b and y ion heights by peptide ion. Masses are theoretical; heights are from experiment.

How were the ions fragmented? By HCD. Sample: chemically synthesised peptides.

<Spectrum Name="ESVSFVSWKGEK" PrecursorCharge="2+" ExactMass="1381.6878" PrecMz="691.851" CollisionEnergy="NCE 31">
<mzs>147.113 217.082 276.155 316.150 333.177 417.229 461.272 490.764 534.280 550.251 583.814 627.330 647.351 734.383 833.452 922.430 980.520 1050.526 1067.552 1107.547 1166.620 1236.589 1253.652</mzs>
<intensities>0.110 0.290 0.020 0.080 0.330 0.040 0.240 0.110 0.310 0.030 0.180 0.070 0.250 1.000 0.770 0.020 0.470 0.020 0.860 0.010 0.130 0.020 0.020</intensities>
<ann>"y1" "b2" "y2" "b3" "y3" "y7^2" "y4" "y8^2" "y9^2" "b5" "y10^2" "y11^2" "y5" "y6" "y7" "b8" "y8" "b9" "y9" "b10" "y10" "b11" "y11"</ann>
</Spectrum>

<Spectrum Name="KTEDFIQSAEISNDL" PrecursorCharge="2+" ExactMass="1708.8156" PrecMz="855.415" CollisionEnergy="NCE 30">
<mzs>132.102 230.150 247.129 359.193 361.172 431.719 448.204 474.219 475.235 510.753 561.288 575.275 621.288 631.817 675.333 690.330 734.372 789.868 848.400 862.430 949.463 976.458 1020.500 1149.542 1262.626 1349.658</mzs>
<intensities>0.070 0.050 0.420 0.060 0.210 0.020 0.370 0.180 0.040 0.020 0.210 0.170 0.270 0.030 0.070 0.070 0.570 0.080 0.040 0.440 0.200 0.070 0.280 1.000 0.460 0.090</intensities>
<ann>"y1" "b2" "y2" "b3" "y3" "b7^2" "y4" "b4" "b8^2" "b9^2" "y5" "b10^2" "b5" "b11^2" "b12^2" "y6" "b6" "b14^2" "y8" "b7" "b8" "y9" "b9" "b10" "b11" "b12"</ann>
</Spectrum>

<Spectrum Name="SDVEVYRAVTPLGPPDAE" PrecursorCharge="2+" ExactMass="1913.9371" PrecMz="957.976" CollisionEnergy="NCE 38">
<mzs>148.060 203.066 219.098 302.135 334.124 431.177 528.230 530.246 585.251 693.309 698.336 795.388 849.410 896.436 920.447 1019.516 1120.563 1217.616 1222.643 1330.700 1385.706 1387.722 1484.774</mzs>
<intensities>0.040 0.060 0.050 0.150 0.030 0.580 1.000 0.110 0.170 0.020 0.020 0.090 0.170 0.030 0.100 0.100 0.120 0.020 0.040 0.060 0.040 0.170 0.020</intensities>
<ann>"y1" "b2" "y2" "b3" "y3" "y4" "y5" "b5" "y6" "b6" "y7" "y8" "b7" "y9" "b8" "b9" "b10" "b11" "y12" "b12" "y13" "b13" "y14"</ann>
</Spectrum>

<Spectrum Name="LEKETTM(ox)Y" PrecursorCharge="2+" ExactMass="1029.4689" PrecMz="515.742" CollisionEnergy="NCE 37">
<mzs>182.081 243.134 329.117 351.687 425.205 430.164 500.271 531.212 601.319 660.255 702.367 788.349 849.402 917.392</mzs>
<intensities>1.000 0.790 0.640 0.040 0.070 0.170 0.340 0.070 0.120 0.020 0.220 0.420 0.040 0.200</intensities>
<ann>"y1" "b2" "y2" "b6^2" "b7^2" "y3" "b4" "y4" "b5" "y5" "b6" "y6" "b7" "y7"</ann>
</Spectrum>

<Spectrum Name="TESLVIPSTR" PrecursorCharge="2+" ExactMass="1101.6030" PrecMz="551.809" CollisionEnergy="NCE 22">
<mzs>231.098 318.130 363.199 431.214 436.764 460.251 501.285 530.282 573.336 643.366 672.404 785.488 872.520</mzs>
<intensities>0.760 0.240 0.020 0.210 0.060 1.000 0.010 0.300 0.760 0.130 0.520 0.120 0.540</intensities>
<ann>"b2" "b3" "y3" "b4" "y8^2" "y4" "y9^2" "b5" "y5" "b6" "y6" "y7" "y8"</ann>
</Spectrum>

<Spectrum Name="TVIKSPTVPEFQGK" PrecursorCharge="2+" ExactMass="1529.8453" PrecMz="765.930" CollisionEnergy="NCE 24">
<mzs>201.123 314.207 442.302 529.334 609.330 665.872 705.357 826.503 1002.525 1089.557 1217.652</mzs>
<intensities>0.333 0.250 0.250 0.500 0.417 0.583 0.750 0.417 1.000 1.000 0.167</intensities>
<ann>"b2" "b3" "b4" "b5" "y11^2" "y12^2" "y6" "b8" "y9" "y10" "y11"</ann>
</Spectrum>

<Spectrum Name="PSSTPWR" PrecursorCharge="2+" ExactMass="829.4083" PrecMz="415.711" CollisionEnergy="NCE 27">
<mzs>175.119 185.092 272.124 373.172 458.251 559.299 646.331 733.363</mzs>
<intensities>0.060 0.160 0.020 0.020 0.210 0.100 0.550 1.000</intensities>
<ann>"y1" "b2" "b3" "b4" "y3" "y4" "y5" "y6"</ann>
</Spectrum>

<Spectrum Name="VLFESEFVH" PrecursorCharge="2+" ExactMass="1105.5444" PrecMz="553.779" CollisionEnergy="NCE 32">
<mzs>156.077 213.160 255.145 360.228 402.214 447.703 531.256 618.288 747.331 894.399 1007.483</mzs>
<intensities>0.790 0.610 0.370 0.070 0.180 0.050 0.080 0.630 0.430 1.000 0.150</intensities>
<ann>"y1" "b2" "y2" "b3" "y3" "y7^2" "y4" "y5" "y6" "y7" "y8"</ann>
</Spectrum>

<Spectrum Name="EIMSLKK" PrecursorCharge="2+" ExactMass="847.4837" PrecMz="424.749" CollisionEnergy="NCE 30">
<mzs>147.113 243.134 275.208 303.686 360.228 388.292 475.324 606.364 702.385 719.448</mzs>
<intensities>0.520 0.180 0.390 0.210 0.040 0.220 0.810 1.000 0.080 0.070</intensities>
<ann>"y1" "b2" "y2" "y5^2" "y6^2" "y3" "y4" "y5" "b6" "y6"</ann>
</Spectrum>

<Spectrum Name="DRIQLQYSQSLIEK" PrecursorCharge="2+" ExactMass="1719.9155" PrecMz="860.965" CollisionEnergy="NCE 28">
<mzs>147.113 276.155 389.239 459.246 502.324 502.762 513.278 566.791 589.356 610.307 626.362 666.849 723.391 754.421 803.452 804.446 917.484 967.509 1004.516 1132.575 1219.607 1332.691 1445.775 1574.817</mzs>
<intensities>0.660 0.910 0.710 0.100 0.180 0.110 0.210 0.080 0.270 0.570 0.210 0.130 0.100 0.450 1.000 0.250 0.440 0.210 0.240 0.240 0.350 0.530 0.370 0.120</intensities>
<ann>"y1" "y2" "y3" "b7^2" "y4" "b8^2" "b4" "b9^2" "y5" "b10^2" "b5" "b11^2" "b12^2" "b6" "y13^2" "y7" "b7" "y8" "b8" "b9" "b10" "b11" "b12" "b13"</ann>
</Spectrum>

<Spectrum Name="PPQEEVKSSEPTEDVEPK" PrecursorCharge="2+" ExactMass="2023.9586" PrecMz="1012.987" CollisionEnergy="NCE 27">
<mzs>147.113 244.166 323.171 373.208 452.214 472.277 581.257 587.304 680.325 716.346 719.838 777.352 808.420 826.886 891.407 895.452 914.447 915.934 939.934 964.460 982.484 1043.489 1111.527 1130.521 1217.553 1345.648 1438.670 1444.717 1553.697 1652.765 1702.802 1781.808</mzs>
<intensities>0.020 0.650 0.050 0.130 0.090 0.240 0.130 0.120 0.200 0.020 0.040 0.140 0.260 0.110 1.000 0.040 0.250 0.150 0.080 0.470 0.070 0.050 0.230 0.060 0.200 0.110 0.060 0.060 0.120 0.070 0.030 0.160</intensities>
<ann>"y1" "y2" "b3" "y3" "b4" "y4" "b5" "y5" "b6" "y6" "b13^2" "b14^2" "b7" "b15^2" "b16^2" "b8" "y8" "y16^2" "b17^2" "y17^2" "b9" "y9" "b10" "y10" "y11" "y12" "b13" "y13" "b14" "b15" "y15" "b16"</ann>
</Spectrum>